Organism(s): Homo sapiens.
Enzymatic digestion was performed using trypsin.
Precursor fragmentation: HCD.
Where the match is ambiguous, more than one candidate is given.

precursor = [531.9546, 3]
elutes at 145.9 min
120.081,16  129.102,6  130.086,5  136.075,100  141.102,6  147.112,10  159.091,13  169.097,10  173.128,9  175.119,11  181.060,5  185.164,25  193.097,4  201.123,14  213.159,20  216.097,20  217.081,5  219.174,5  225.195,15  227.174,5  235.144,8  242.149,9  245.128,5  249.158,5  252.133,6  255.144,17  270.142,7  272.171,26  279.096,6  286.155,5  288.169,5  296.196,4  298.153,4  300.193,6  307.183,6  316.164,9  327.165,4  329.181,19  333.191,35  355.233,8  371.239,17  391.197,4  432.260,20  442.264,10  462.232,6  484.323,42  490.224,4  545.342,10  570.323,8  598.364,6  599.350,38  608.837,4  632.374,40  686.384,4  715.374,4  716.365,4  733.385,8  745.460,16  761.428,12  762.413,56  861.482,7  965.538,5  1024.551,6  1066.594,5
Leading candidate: SQLLQYVYN(deam)LVPR (fairly confident)
Formula: C74H116N18O21; Mass error: -8.9 ppm; Share of listed intensity explained: 51%; Source protein: DNA replication licensing factor MCM4 (MCM4, P33991); Location: 517-529
Peak identities:
120.081,16(unassigned)  129.102,6(unassigned)  130.086,5(unassigned)  136.075,100(immonium Y)  141.102,6(unassigned)  147.112,10(unassigned)  159.091,13(unassigned)  169.097,10(unassigned)  173.128,9(unassigned)  175.119,11(y1+)  181.060,5(unassigned)  185.164,25(unassigned)  193.097,4(unassigned)  201.123,14(unassigned)  213.159,20(unassigned)  216.097,20(b2+)  217.081,5(unassigned)  219.174,5(unassigned)  225.195,15(unassigned)  227.174,5(int LL)  235.144,8(unassigned)  242.149,9(int QL)  245.128,5(unassigned)  249.158,5(unassigned)  252.133,6(unassigned)  255.144,17(y2-NH3+)  270.142,7(unassigned)  272.171,26(y2+)  279.096,6(int YN(deam))  286.155,5(unassigned)  288.169,5(unassigned)  296.196,4(unassigned)  298.153,4(unassigned)  300.193,6(unassigned)  307.183,6(unassigned)  316.164,9(unassigned)  327.165,4(unassigned)  329.181,19(b3+)  333.191,35(unassigned)  355.233,8(int QLL)  371.239,17(y3+)  391.197,4(int QYV)  432.260,20(unassigned)  442.264,10(b4+)  462.232,6(unassigned)  484.323,42(y4+)  490.224,4(unassigned)  545.342,10(unassigned)  570.323,8(b5+)  598.364,6(unassigned)  599.350,38(y5+)  608.837,4(unassigned)  632.374,40(unassigned)  686.384,4(unassigned)  715.374,4(b6-H2O+)  716.365,4(b6-NH3+)  733.385,8(b6+)  745.460,16(unassigned)  761.428,12(unassigned)  762.413,56(y6+)  861.482,7(y7+)  965.538,5(unassigned)  1024.551,6(y8+)  1066.594,5(unassigned)
Another precursor seems to contribute: VLFPATGYLSIVWK, charge 3, m/z 531.97; its peaks: y1+ (147.11), b2+ (213.16), y2+ (333.19), y3+ (432.26), y4+ (545.34), y5+ (632.37), b7+ (686.38), y6+ (745.46), y8+ (965.54), y9+ (1066.59)